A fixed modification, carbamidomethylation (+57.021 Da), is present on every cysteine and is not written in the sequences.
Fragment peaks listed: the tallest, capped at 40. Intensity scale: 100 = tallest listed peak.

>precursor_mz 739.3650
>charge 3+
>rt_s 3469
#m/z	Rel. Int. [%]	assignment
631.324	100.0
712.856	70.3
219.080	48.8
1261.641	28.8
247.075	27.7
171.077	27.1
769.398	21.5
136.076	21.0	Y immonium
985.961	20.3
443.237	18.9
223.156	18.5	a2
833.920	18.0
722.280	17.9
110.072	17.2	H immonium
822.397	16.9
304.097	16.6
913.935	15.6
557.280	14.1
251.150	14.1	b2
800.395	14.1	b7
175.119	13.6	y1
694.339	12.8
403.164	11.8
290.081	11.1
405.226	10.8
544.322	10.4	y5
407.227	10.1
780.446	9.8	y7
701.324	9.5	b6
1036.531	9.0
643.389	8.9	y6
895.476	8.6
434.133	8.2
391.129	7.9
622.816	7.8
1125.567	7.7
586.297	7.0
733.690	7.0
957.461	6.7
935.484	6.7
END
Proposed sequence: HIDTAYVYQTENHVGQAIR picked at isotope +1 (confidence 0.90)
Mods: none; Monoisotopic mass: 2214.0818 Da; Explained intensity: 19%; Order not fixed by the main ion series: H1-I2, D3-Y6, Y8-N12, G15-I18

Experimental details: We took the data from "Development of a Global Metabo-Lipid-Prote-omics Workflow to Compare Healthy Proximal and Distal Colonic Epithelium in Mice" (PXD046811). The material is from Mus musculus. Experimental condition: genotype: wild type; health: healthy. Enzyme used for proteolysis: trypsin. Acquired on Q Exactive HF-X with HCD.